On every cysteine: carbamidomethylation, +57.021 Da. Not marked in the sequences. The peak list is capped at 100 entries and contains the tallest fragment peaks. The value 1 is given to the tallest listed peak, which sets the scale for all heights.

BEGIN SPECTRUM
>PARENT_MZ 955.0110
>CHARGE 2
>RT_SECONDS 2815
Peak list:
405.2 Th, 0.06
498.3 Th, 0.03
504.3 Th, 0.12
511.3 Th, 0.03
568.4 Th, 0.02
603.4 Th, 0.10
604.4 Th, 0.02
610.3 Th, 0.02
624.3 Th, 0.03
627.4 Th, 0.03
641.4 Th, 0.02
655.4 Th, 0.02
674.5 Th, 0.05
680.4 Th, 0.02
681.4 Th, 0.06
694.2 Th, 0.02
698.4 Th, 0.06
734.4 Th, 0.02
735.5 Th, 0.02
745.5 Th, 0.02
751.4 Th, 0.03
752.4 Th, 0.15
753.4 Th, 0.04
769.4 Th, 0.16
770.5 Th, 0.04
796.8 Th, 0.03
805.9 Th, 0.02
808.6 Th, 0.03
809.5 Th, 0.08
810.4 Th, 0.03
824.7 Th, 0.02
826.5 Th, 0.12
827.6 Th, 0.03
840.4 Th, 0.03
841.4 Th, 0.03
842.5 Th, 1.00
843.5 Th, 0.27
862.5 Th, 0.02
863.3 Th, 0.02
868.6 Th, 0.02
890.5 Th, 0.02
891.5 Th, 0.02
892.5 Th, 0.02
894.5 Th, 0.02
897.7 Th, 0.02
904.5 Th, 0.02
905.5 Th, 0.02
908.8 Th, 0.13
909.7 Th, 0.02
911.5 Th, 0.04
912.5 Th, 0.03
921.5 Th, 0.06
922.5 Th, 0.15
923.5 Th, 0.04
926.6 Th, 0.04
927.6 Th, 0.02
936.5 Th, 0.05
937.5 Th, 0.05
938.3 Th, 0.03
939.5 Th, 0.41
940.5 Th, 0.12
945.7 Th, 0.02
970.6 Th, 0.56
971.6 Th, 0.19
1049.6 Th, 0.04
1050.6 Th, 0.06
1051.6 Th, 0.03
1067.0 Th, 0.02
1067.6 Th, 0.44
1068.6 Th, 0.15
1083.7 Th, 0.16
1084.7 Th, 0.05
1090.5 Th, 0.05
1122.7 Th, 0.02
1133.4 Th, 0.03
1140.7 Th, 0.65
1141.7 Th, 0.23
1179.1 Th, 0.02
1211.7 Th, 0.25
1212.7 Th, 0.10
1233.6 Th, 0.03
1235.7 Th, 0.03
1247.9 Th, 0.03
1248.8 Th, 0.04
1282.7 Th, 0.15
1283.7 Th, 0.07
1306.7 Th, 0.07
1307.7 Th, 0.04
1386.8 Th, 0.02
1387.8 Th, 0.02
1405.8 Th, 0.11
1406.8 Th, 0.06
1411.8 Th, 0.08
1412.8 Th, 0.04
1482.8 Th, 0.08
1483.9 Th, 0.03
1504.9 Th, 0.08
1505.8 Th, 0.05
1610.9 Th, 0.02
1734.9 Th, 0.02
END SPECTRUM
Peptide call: NALQAEAAGLQPAAVVTER
Estimated confidence: very high
Elemental formula: C81H137N25O28
Theoretical neutral mass: 1908.0065 Da
Precursor mass error: +0.5 ppm
Share of listed intensity explained: 86%
Bonds covered: 15 of 18
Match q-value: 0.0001
From protein: Uncharacterized protein (CHLRE_12g522000v5, A0A2K3D457)
Location: 422-440
Taxon: Chlamydomonas reinhardtii
Residues whose order the peaks leave open: N1-L3, T17-E18
What each peak is: {"405.2": "y3", "498.3": "b5", "504.3": "y4", "603.4": "y5", "604.4": "y5 13C", "610.3": "b6-NH3", "627.4": "b6", "674.5": "y6", "680.4": "b7-H2O", "681.4": "b7-NH3", "698.4": "b7", "745.5": "y7", "751.4": "b8-H2O", "752.4": "b8-NH3", "753.4": "b8-NH3 13C", "769.4": "b8", "770.5": "b8 13C", "809.5": "b9-NH3", "810.4": "b9-NH3 13C", "826.5": "b9", "827.6": "b9 13C", "842.5": "y8", "843.5": "y8 13C", "911.5": "a10", "921.5": "b10-H2O", "922.5": "b10-NH3", "923.5": "b10-NH3 13C", "939.5": "b10", "940.5": "b10 13C", "970.6": "y9", "971.6": "y9 13C", "1049.6": "b11-H2O", "1050.6": "b11-NH3", "1051.6": "b11-NH3 13C", "1067.6": "b11", "1068.6": "b11 13C", "1083.7": "y10", "1084.7": "y10 13C", "1122.7": "y11-H2O", "1140.7": "y11", "1141.7": "y11 13C", "1211.7": "y12", "1212.7": "y12 13C", "1235.7": "b13", "1282.7": "y13", "1283.7": "y13 13C", "1306.7": "b14", "1307.7": "b14 13C", "1387.8": "b15-H2O", "1405.8": "b15", "1406.8": "b15 13C", "1411.8": "y14", "1412.8": "y14 13C", "1482.8": "y15", "1483.9": "y15 13C", "1504.9": "b16", "1505.8": "b16 13C", "1610.9": "y16", "1734.9": "b18"}

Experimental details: Sample source (organism): Chlamydomonas reinhardtii. Co-fractionation mass spectrometry (CF-MS) of Chlamydomonas reinhardtii native protein extracts, used to find conserved plant protein complexes. Whole-organism extract of strain UTEX 90 was separated by size exclusion and by ion exchange chromatography. An attempted nuclear extract of the cell-wall-less strain UTEX 2337 was separated by size exclusion. Each fraction was analysed by LC-MS/MS. Sample conditions: run type: fraction series; material: whole cells; fraction: 50. The protein sample was treated with trypsin for digestion. Dissociation method: CID. Fragments were measured at unit resolution, so match them within 0.5 m/z.